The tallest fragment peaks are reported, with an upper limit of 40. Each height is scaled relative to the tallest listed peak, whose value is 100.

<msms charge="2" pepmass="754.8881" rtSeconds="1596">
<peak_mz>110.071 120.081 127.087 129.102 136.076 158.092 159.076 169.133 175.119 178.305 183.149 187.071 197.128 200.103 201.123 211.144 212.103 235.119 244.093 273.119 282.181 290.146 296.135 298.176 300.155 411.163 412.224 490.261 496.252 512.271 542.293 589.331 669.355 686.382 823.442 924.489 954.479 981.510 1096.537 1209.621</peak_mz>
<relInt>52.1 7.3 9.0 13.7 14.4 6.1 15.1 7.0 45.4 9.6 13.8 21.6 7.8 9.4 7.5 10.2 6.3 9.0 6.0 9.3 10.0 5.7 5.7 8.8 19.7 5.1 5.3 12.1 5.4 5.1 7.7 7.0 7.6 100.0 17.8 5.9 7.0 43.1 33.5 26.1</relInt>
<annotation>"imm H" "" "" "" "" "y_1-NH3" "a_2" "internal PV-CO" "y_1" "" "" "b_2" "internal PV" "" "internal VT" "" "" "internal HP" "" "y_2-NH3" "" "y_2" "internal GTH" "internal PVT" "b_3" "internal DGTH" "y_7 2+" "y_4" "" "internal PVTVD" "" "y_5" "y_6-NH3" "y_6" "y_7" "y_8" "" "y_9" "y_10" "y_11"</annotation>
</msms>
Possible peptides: {"DAILDGTHPVTVDR": "99%"}
Modifications: none; Chemical formula: C64H105N19O23; Calculated mass: 1507.7631 Da; Precursor mass error: -0.9 ppm; Explained intensity: 79%; Cleavages seen: 11 of 13; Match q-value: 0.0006; From protein: Talin-2 (O3P69_000954, A0AAW0UWY4); Protein positions: 226-239

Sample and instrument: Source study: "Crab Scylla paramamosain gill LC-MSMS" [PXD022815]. The sample originates from Scylla paramamosain. Label-free proteomics of mud crab gills to study responses to low (5 ppt) and high (33 ppt) salinity compared with 25 ppt control, after 6 hours and 10 days of exposure. Three individuals per group were sampled. Cleaved with trypsin. The peptide ions were fragmented by HCD; the mass spectrometer was Orbitrap Fusion Lumos.